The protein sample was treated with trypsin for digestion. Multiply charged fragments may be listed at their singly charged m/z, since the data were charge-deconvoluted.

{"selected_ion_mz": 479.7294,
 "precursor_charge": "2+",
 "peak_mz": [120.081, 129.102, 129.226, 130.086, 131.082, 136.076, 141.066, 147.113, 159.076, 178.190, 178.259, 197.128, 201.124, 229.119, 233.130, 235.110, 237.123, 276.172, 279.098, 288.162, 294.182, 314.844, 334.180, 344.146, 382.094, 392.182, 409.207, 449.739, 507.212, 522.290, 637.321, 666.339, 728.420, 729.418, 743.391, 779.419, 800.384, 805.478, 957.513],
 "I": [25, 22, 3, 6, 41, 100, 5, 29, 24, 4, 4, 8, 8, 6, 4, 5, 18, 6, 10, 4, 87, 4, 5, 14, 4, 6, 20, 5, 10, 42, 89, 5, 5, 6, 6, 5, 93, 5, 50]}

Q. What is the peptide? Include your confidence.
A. GTYDLDFK
Estimated confidence: almost certain, 99%

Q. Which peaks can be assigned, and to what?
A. imm F (120.081) | y1-H2O (129.102) | y1-NH3 (130.086) | a2 (131.082) | imm Y (136.076) | b2-H2O (141.066) | y1 (147.113) | b2 (159.076) | int(DL-CO) (201.124) | int(DL) (229.119) | y2-H2O (276.172) | int(YD) (279.098) | y2 (294.182) | int(DLD) (344.146) | y3-NH3 (392.182) | y3 (409.207) | int(YDLD) (507.212) | y4 (522.290) | y5 (637.321) | y6 (800.384)

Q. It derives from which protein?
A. Enolase (LOC118269470, A0A9R0D522, Spodoptera frugiperda), residues 268 to 275; it is shared, with other genes numbering 4.

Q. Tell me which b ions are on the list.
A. b2.

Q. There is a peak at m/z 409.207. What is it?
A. m/z 409.207 is y3: the last 3 residues (DFK), charge 1+.

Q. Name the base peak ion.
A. m/z 136.076 is assigned as imm Y, that is, the immonium ion of tyrosine.